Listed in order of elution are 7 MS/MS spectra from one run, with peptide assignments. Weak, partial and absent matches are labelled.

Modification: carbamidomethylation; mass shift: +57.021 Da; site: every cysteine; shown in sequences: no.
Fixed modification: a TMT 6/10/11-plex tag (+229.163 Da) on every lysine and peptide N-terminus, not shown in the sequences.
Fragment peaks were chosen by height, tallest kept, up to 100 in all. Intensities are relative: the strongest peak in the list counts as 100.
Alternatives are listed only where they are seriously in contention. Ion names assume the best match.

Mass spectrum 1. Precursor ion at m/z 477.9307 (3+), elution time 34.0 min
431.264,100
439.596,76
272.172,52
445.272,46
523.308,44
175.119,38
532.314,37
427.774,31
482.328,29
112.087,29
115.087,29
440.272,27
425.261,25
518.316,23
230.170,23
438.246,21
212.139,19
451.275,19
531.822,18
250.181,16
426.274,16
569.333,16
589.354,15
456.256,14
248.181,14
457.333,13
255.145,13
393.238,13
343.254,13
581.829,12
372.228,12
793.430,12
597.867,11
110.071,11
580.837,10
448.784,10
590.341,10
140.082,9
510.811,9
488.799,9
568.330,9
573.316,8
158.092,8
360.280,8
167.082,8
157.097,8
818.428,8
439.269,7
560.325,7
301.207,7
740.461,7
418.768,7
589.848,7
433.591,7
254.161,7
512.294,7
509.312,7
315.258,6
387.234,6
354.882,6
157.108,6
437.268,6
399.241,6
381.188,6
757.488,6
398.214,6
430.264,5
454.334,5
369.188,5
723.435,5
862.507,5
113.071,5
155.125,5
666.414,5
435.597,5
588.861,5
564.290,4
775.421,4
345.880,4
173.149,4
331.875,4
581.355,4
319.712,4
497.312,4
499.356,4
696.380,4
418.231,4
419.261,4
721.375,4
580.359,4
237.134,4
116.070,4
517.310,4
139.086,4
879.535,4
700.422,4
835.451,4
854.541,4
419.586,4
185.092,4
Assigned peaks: 175.119 y1 +R, 272.172 y2 +P, 343.254 b1 +L, 499.356 b2 +R, 250.181 b2++, 740.461 b5 +PSG, 448.784 b6++ +R, 497.312 b7++ +P, 157.108 y1-H2O, 158.092 y1-NH3, 254.161 y2-H2O, 255.145 y2-NH3, 438.246 y4-H3PO4, 835.451 y8-H3PO4, 418.231 y8-H3PO4++, 482.328 b2-NH3, 666.414 b4-NH3, 723.435 b5-NH3, 879.535 b6-NH3, 440.272 b6-NH3++, 488.799 b7-NH3++, 531.822 b8-H3PO4++, 315.258 a1, 445.272 parent-H3PO4+++, 398.214 internal RPSG, 112.087 imm(R-NH3), 230.170 intact tag
ID: LRPSGRPS(+79.97)PR
ID confidence: near certain, 99%
Theoretical neutral mass: 1430.7710 Da
Error: -0.5 ppm
Protein's organism: Homo sapiens

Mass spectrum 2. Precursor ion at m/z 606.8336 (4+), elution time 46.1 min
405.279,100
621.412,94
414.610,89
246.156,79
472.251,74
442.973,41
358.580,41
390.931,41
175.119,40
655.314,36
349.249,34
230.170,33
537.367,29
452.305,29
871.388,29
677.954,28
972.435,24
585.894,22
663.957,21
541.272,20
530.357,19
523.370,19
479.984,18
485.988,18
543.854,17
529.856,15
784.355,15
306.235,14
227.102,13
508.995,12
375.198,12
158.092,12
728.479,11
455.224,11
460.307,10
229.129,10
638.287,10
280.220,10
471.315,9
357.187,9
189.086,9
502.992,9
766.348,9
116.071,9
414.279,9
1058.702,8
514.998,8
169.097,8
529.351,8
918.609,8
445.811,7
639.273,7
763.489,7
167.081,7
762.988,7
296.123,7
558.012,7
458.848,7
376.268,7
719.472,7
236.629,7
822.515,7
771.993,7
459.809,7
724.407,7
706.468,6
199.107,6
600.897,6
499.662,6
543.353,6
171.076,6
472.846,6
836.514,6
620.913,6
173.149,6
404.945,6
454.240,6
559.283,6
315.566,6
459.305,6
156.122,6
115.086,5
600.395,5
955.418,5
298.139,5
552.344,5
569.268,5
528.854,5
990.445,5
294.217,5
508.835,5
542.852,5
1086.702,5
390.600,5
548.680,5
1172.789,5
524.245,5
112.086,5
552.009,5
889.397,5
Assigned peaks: 175.119 y1 +R, 246.156 y2 +A, 375.198 y3 +E, 472.251 y4 +P, 236.629 y4++, 559.283 y5 +S, 294.217 b1++ +K, 472.846 b2++ +K, 315.566 b2+++, 537.367 b3++ +E, 358.580 b3+++, 585.894 b4++ +P, 390.931 b4+++, 621.412 b5++ +A, 414.610 b5+++, 677.954 b6++ +I, 452.305 b6+++, 728.479 b7++ +T, 485.988 b7+++, 158.092 y1-NH3, 229.129 y2-NH3, 357.187 y3-H2O, 454.240 y4-H2O, 455.224 y4-NH3, 541.272 y5-H2O, 784.355 y7-H2O, 871.388 y8-H3PO4, 972.435 y9-H3PO4, 528.854 b3-NH3++, 719.472 b7-H2O++, 762.988 b8-H3PO4++, 169.097 internal PA, 199.107 internal EP-CO, 227.102 internal EP, 298.139 internal EPA, 112.086 imm(R-NH3), 230.170 intact tag, 763.489 b8-H3PO4++ M+1
ID: KKEPAITS(+79.97)QN(+0.98)SPEAR
ID confidence: long shot, 35%
Runners-up: KKEPAITS(+79.97)Q(+0.98)NSPEAR [long shot, 35%]; KKEPAITSQNS(+79.97)PEAR via the M+1 peak [long shot, 15%]
Protein's organism: Homo sapiens

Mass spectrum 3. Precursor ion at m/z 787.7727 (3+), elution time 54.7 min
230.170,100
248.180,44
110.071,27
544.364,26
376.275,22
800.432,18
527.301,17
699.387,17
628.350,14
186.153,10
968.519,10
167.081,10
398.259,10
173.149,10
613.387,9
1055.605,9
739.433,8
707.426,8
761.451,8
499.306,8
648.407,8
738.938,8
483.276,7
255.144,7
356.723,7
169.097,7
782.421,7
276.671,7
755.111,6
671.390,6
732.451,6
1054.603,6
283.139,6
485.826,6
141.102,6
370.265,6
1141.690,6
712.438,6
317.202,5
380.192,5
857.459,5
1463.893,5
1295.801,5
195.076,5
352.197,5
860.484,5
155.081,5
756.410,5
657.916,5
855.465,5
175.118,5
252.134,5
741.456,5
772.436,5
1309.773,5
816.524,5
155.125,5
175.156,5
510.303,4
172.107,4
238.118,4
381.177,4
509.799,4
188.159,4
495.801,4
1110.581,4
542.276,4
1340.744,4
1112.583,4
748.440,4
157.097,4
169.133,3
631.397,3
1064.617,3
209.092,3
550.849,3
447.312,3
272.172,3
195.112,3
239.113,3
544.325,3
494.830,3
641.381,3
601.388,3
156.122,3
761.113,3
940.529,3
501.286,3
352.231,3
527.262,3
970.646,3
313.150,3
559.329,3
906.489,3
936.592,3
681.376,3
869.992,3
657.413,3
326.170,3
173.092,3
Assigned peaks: 376.275 y1 +K, 447.312 y2 +A, 544.364 y3 +P, 398.259 b2 +PA, 527.301 b3 +E, 628.350 b4 +T, 699.387 b5 +A, 800.432 b6 +T, 968.519 b8 +PA, 613.387 y4-H3PO4, 970.646 y5-H3PO4, 485.826 y5-H3PO4++, 1295.801 y8-H3PO4, 648.407 y8-H3PO4++, 1463.893 y10-H3PO4, 732.451 y10-H3PO4++, 772.436 y10-H2O++, 681.376 b5-H2O, 782.421 b6-H2O, 860.484 b13-H3PO4++, 370.265 a2, 499.306 a3, 671.390 a5, 940.529 a8, 755.111 parent-H3PO4+++, 326.170 internal PVE, 230.170 intact tag
ID: PAETATPAPVEKS(+79.97)PAK
ID confidence: near certain, 99%
Theoretical neutral mass: 2360.2961 Da
Error: +0.1 ppm
Protein's organism: Homo sapiens

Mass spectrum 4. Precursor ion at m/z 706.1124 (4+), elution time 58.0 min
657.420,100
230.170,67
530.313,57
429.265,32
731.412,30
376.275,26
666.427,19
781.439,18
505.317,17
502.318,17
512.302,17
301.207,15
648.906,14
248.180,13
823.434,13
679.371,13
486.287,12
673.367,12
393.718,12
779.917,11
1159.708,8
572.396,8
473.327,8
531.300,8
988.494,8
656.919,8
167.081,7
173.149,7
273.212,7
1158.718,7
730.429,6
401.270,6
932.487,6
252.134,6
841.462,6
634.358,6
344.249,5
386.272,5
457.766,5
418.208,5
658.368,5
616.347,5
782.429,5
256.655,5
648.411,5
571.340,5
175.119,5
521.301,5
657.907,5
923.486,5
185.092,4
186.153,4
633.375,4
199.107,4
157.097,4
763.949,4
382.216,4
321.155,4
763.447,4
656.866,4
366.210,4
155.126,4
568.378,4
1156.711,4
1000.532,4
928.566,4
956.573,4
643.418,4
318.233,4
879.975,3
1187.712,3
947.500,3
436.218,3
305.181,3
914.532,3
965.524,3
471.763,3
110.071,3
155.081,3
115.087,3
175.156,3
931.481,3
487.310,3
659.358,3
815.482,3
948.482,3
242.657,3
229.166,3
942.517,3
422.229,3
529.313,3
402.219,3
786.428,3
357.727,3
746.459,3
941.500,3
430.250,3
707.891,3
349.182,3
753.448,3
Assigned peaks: 376.275 y1 +K, 505.317 y2 +E, 634.358 y3 +Q(+0.98), 731.412 y4 +P, 366.210 y4++, 988.494 y6 +PC, 301.207 b1 +A, 429.265 b2 +Q, 530.313 b3 +T, 781.439 b6 +PPG, 965.524 b8 +PS, 487.310 y2-H2O, 616.347 y3-H2O, 707.891 y8-H2O++, 779.917 y10-H2O++, 823.434 y11-H3PO4++, 879.975 y12-H3PO4++, 923.486 y13-H3PO4++, 1000.532 y15-H3PO4++, 512.302 b3-H2O, 273.212 a1, 401.270 a2, 502.318 a3, 753.448 a6, 252.134 internal PPG, 436.218 internal PPGPS, 230.170 intact tag
ID: AQTPPGPSLS(+79.97)GSKSPCPQ(+0.98)EK
ID confidence: very likely, 90%
Theoretical neutral mass: 2820.4337 Da
Error: -4.7 ppm
Protein's organism: Homo sapiens

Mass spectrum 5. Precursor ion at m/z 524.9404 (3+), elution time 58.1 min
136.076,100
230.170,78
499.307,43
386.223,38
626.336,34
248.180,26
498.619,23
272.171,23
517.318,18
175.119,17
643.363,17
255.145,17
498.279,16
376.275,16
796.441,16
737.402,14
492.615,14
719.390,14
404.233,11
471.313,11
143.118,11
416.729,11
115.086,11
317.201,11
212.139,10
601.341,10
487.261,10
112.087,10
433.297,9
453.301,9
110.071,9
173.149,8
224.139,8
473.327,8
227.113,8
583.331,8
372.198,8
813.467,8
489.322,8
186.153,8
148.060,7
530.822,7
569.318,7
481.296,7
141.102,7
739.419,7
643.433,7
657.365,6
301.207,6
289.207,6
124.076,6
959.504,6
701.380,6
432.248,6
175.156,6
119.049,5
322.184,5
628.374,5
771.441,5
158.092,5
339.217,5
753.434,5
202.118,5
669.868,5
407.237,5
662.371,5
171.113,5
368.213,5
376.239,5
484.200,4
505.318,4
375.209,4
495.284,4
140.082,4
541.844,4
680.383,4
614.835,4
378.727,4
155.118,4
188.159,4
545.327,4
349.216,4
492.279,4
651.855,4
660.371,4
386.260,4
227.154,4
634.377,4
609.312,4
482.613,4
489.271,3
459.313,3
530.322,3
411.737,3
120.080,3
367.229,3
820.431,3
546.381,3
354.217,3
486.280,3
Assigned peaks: 175.119 y1 +R, 272.171 y2 +P, 643.363 y6, 322.184 y6++, 378.727 y7++ +L, 813.467 y8 +G, 407.237 y8++, 317.201 b1 +S, 484.200 b2 +S(+79.97), 158.092 y1-NH3, 255.145 y2-NH3, 498.279 y4-NH3, 569.318 y5-NH3, 626.336 y6-NH3, 739.419 y7-NH3, 796.441 y8-NH3, 959.504 y9-NH3, 386.223 b2-H3PO4, 499.307 b3-H3PO4, 662.371 b4-H3PO4, 719.390 b5-H3PO4, 289.207 a1, 492.279 parent-H3PO4+++, 143.118 internal GL-CO, 171.113 internal GL, 372.198 internal GASR, 112.087 imm(R-NH3), 136.076 imm(Y), 230.170 intact tag
ID: SS(+79.97)LYGLGASRPR
ID confidence: very likely, 95%
Theoretical neutral mass: 1571.8024 Da
Error: -1.9 ppm
Protein's organism: Homo sapiens

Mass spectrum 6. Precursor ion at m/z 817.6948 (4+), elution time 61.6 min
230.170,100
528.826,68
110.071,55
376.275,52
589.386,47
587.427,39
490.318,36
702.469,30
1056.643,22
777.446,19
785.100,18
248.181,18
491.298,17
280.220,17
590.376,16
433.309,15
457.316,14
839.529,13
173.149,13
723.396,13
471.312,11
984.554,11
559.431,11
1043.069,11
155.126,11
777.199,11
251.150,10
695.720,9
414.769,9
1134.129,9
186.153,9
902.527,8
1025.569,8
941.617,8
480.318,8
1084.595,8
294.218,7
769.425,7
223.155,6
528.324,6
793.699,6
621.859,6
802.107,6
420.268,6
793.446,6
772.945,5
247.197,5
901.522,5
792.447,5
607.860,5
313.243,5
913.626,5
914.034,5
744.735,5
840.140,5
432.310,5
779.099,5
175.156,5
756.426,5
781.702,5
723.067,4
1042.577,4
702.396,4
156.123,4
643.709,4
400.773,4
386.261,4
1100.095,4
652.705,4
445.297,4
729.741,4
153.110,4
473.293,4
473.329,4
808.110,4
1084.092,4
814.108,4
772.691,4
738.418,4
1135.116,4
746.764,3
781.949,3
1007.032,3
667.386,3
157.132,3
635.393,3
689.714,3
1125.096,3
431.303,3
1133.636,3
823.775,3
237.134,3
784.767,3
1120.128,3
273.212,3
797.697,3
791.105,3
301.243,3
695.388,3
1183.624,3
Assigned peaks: 376.275 y1 +K, 490.318 y2 +N, 589.386 y3 +V, 702.469 y4 +L, 839.529 y5 +H, 420.268 y5++, 587.427 b1 +K, 294.218 b1++, 386.261 b3++ +PS, 414.769 b4++ +G, 941.617 b5 +L, 471.312 b5++, 1056.643 b6 +N(+0.98), 528.826 b6++, 621.859 b8++ +GE, 473.293 y2-NH3, 914.034 b12-H3PO4++, 1042.577 b14-H3PO4++, 559.431 a1, 913.626 a5, 223.155 internal HL-CO, 237.134 internal VH, 251.150 internal HL, 445.297 internal KS, 702.396 internal KSQE, 110.071 imm(H), 230.170 intact tag
ID: KPSGLN(+0.98)GEAS(+79.97)KSQEM(+15.99)VHLVNK via the M+1 peak
ID confidence: very likely, 90%
Theoretical neutral mass: 3265.7553 Da
Protein's organism: Homo sapiens

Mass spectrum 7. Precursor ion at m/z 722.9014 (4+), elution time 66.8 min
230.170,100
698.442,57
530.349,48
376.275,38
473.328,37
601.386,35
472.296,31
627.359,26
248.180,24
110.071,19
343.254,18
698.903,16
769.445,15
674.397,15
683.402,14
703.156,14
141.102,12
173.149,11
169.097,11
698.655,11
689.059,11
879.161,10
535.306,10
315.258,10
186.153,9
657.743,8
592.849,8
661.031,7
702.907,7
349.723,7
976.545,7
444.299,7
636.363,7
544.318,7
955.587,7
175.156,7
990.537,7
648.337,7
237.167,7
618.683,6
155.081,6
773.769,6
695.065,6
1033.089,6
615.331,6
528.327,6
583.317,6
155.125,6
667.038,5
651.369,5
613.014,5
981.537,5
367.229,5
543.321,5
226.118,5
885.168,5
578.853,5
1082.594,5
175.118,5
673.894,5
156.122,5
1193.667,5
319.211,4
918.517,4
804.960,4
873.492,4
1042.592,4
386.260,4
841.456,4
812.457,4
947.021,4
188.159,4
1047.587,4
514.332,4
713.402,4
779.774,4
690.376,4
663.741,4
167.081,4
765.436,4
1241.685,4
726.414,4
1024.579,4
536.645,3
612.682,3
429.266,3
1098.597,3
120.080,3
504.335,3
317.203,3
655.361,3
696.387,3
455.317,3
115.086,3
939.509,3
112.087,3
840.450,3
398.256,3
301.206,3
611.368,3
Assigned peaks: 376.275 y1 +K, 473.328 y2 +P, 237.167 y2++, 530.349 y3 +G, 601.386 y4 +A, 698.442 y5 +P, 349.723 y5++, 343.254 b1 +L, 472.296 b2 +E, 528.327 b5++ +PKE, 592.849 b6++ +E, 636.363 b7++ +S, 455.317 y2-H2O, 627.359 b7-H2O++, 726.414 b9-H3PO4++, 918.517 b12-H3PO4++, 947.021 b13-H3PO4++, 990.537 b14-H3PO4++, 315.258 a1, 444.299 a2, 226.118 internal PAG, 713.402 internal EPKE, 112.087 imm(R-NH3), 230.170 intact tag
ID: LEPKEESPT(+79.97)RIN(+0.98)GSIPAGPK
ID confidence: likely, 75%
Runners-up: LEPKEES(+79.97)PTRINGSIPAGPK via the M+1 peak [long shot, 10%]
Protein's organism: Homo sapiens

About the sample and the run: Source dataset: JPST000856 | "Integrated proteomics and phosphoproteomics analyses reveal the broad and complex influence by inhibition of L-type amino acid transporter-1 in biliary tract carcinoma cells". Organism(s): Homo sapiens. Experimental condition: strain: HuCCT1; material: biliary tract cancer cells; extract: IMAC phosphopeptide enrichment. The digest was prepared with trypsin. Measurements were performed with Q Exactive as the instrument.